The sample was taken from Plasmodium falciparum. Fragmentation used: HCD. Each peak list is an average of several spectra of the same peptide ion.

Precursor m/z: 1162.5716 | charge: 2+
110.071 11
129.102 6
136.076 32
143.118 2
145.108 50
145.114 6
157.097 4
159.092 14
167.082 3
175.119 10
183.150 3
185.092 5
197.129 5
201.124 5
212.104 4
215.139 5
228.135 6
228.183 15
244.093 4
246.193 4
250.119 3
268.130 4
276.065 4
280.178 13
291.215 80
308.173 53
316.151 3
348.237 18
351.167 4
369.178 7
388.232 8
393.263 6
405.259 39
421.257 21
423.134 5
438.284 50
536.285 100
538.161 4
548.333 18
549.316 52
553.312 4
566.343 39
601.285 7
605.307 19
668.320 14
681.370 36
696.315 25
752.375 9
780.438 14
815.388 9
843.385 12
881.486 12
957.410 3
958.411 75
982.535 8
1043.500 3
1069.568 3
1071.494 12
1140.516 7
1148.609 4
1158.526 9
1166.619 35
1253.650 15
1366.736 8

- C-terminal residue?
  Lysine [K].

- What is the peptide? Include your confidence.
  - (itraq4)-YIDC(cam)FDLSPSTTVDQFK(itraq4) (confident)

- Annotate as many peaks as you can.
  {"136.08": "Imm-Y", "145.11": "cleaved tag", "157.10": "internal-SP-28", "167.08": "internal-SP-18", "185.09": "internal-SP", "201.12": "internal-LS", "244.09": "internal-DQ", "276.07": "internal-DC(cam)", "280.18": "a1", "291.22": "y1", "308.17": "b1", "316.15": "internal-DLS", "393.26": "a2", "421.26": "b2", "423.13": "internal-DC(cam)F", "438.28": "y2", "536.29": "b3", "538.16": "internal-DC(cam)FD", "548.33": "y3-18", "549.32": "y3-17", "566.34": "y3", "601.29": "internal-PSTTVD", "668.32": "a4", "681.37": "y4", "696.32": "b4", "780.44": "y5", "815.39": "a5", "843.39": "b5", "881.49": "y6", "958.41": "b6", "982.54": "y7", "1043.50": "a7", "1069.57": "y8", "1071.49": "b7", "1140.52": "b8-18", "1148.61": "y9-18", "1158.53": "b8", "1166.62": "y9", "1253.65": "y10", "1366.74": "y11"}

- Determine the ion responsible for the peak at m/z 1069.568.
  The signal at m/z 1069.568 is annotated y8: the last 8 residues (STTVDQFK), charge 1+.

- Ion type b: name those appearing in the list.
  b1, b2, b3, b4, b5, b6, b7 and b8.